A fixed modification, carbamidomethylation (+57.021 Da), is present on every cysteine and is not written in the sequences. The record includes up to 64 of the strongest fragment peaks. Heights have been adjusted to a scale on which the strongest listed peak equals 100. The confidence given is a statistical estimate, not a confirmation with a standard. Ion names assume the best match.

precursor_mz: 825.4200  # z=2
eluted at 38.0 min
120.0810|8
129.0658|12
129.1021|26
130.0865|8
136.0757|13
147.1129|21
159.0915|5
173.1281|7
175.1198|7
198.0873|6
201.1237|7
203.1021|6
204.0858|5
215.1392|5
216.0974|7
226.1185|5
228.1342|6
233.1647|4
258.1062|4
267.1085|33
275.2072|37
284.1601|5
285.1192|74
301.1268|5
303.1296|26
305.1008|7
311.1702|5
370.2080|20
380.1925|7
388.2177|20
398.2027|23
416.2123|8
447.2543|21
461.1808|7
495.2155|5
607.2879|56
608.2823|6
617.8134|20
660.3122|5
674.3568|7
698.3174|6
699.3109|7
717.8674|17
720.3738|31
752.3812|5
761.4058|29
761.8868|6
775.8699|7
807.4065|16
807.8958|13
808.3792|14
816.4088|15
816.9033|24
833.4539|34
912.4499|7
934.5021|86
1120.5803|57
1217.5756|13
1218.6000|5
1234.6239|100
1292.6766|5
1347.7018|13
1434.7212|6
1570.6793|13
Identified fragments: 129.0658 b2; 129.1021 y1-H2O; 130.0865 y1-NH3; 147.1129 y1; 159.0915 imm. W; 173.1281 internal-SI-CO; 198.0873 b3-H2O; 201.1237 internal-SI; 215.1392 internal-TL; 216.0974 b3; 228.1342 internal-IN; 275.2072 y2; 285.1192 b4-H2O; 301.1268 internal-NW; 303.1296 b4; 388.2177 a5; 398.2027 b5-H2O; 416.2123 b5; 447.2543 y4; 461.1808 internal-CGDK; 607.2879 y5; 617.8134 y10++; 674.3568 y11++; 698.3174 b7-H2O; 699.3109 b7-NH3; 717.8674 y12++; 720.3738 y6; 816.4088 prec-H2O++; 816.9033 prec-NH3++; 833.4539 y7; 912.4499 b9-H2O; 934.5021 y8; 1120.5803 y9; 1234.6239 y10; 1347.7018 y11
Leading candidate: GASSINWTLICGDKK (prob. 99%)
Chemical formula: C71H116N20O23S; Error: +0.7 ppm; Matched intensity: 74%; Cleavages seen: 12 of 14; From protein: formyltetrahydrofolate dehydrogenase (PSYICH_LOCUS9566, A0A9P0CWH4); Position in protein: 189-203; Protein's organism: Psylliodes chrysocephalus; Order not fixed by the main ion series: G1-A2, G12-D13

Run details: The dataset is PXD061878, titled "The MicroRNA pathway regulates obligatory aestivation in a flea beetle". This sample is of Psylliodes chrysocephalus origin. The sample: material: whole body, adult females (pool of 4). Protein digestion was performed with trypsin. Acquisition: HCD on Q Exactive.